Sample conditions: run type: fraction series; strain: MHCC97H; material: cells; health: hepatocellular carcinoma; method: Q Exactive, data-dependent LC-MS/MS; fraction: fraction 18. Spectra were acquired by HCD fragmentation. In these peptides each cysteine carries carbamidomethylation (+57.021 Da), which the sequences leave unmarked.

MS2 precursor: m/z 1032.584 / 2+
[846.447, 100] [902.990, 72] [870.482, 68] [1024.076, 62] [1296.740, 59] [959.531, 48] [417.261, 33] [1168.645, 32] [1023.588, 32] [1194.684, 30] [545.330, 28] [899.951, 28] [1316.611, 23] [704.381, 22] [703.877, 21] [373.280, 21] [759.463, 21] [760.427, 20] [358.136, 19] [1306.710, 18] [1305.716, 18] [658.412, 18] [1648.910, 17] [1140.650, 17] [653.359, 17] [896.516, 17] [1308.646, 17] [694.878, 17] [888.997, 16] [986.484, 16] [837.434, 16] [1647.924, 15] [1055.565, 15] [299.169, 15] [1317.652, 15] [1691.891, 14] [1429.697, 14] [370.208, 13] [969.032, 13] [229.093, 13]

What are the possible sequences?
LFRPVAADGQLHTLGDLLK 99%

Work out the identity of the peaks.
373.280 y3; 545.330 y5; 658.412 y6; 759.463 y7; 896.516 y8; 1194.684 y11; 1647.924 y16; 417.261 b3; 870.482 b8; 1055.565 b10; 1168.645 b11; 1305.716 b12; 653.359 b12(2+); 703.877 b13(2+); 760.427 b14(2+); 1691.891 b16; 846.447 b16(2+); 902.990 b17(2+); 959.531 b18(2+); 694.878 b13-H2O(2+); 837.434 b16-H2O(2+); 1140.650 a11; 1023.588 p-H2O(2+); 1024.076 p-NH3(2+); 299.169 internal GQL; 704.381 b13(2+) iso1; 1306.710 b12 iso1